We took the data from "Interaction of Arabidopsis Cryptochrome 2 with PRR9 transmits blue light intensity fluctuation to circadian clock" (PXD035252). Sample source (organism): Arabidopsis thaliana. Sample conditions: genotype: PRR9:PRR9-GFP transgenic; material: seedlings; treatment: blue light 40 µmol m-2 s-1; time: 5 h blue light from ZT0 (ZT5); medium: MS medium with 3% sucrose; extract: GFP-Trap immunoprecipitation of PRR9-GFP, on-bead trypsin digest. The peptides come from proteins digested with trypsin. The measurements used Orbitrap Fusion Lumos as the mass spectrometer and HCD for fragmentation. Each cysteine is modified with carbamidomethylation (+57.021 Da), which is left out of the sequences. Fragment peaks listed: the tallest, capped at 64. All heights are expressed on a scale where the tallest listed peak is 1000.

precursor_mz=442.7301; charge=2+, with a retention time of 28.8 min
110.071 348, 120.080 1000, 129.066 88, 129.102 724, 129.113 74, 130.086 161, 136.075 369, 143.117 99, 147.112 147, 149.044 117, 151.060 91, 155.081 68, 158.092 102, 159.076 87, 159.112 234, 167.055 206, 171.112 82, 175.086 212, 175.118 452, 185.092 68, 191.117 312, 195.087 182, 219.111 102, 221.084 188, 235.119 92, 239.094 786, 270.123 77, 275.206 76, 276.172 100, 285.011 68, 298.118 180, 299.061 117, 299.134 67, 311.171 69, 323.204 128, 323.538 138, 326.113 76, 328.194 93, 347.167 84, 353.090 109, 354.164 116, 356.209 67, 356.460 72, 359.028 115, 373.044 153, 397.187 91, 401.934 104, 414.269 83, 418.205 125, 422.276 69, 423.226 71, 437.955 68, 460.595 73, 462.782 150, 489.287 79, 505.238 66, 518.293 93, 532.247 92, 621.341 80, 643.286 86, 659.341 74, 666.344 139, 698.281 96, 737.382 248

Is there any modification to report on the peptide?
No modification to report.

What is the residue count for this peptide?
7 amino acid residues.

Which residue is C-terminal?
K, that is, lysine.

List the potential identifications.
FAEDFKK
Estimated probability: 99%
Other candidates: n/a

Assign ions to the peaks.
  120.080 imm(F)
  129.102 y1-H2O
  130.086 y1-NH3
  147.112 y1
  191.117 a2
  219.111 b2
  275.206 y2
  422.276 y3
  666.344 y5
  737.382 y6

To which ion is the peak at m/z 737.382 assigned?
The ion observed at m/z 737.382 is y6. It represents the last 6 residues (AEDFKK), charge 1+.

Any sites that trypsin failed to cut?
Uncut after K6; total 1.